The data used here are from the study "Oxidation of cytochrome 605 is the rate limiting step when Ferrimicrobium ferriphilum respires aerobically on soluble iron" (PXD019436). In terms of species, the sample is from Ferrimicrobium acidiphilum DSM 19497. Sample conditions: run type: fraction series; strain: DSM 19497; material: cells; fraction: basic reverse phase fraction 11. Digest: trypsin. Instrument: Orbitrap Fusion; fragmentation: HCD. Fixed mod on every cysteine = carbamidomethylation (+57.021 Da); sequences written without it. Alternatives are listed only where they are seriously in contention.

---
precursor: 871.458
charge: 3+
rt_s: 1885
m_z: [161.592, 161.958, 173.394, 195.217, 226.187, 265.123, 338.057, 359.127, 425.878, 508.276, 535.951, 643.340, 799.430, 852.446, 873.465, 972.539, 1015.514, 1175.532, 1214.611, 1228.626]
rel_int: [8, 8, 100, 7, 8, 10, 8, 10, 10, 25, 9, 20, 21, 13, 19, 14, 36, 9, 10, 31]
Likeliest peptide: KITADGSSIVGGQAVNVYTATAPYTK [0.90]
Molecular formula: C115H186N30O39
Theoretical neutral mass: 2611.3493 Da
Explained intensity: 48%
Backbone bonds with an ion: 7 of 25
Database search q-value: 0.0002
Neutral mass: 2611.352 Da
Termini: one end was not made by the enzyme
Residues the ladder does not order: K1-I9, G11-A14, N16-V17, T19-A22, P23-K26
Peak annotations: 508.276 y4, 643.340 b14++, 799.430 b17++, 852.446 y8, 873.465 b9, 972.539 b10, 1015.514 y9, 1228.626 y11